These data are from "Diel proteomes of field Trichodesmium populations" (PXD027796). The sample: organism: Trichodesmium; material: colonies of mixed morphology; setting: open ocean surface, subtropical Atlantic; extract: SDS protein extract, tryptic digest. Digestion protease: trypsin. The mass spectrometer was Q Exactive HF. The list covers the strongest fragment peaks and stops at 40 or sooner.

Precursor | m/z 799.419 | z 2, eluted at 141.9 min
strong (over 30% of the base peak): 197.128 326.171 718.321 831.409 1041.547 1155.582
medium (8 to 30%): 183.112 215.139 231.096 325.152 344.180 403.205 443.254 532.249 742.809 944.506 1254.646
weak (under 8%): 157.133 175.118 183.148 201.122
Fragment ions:
175.12	y1
532.25	y4
718.32	y5
831.41	y6
944.51	y7
1041.55	y8
1155.58	y9
1254.65	y10
215.14	b2
344.18	b3
443.25	b4
197.13	b2-H2O
326.17	b3-H2O
231.10	int. TE
Rank 1: ITEVNPIIWQNDR
Confidence: 0.99
Modified residues: none
Calculated monoisotopic mass: 1596.8260 Da
Share of listed intensity explained: 88%
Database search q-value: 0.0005
Observed mass: 1596.823 Da
Order not shown by the fragments: I1-T2, Q10-D12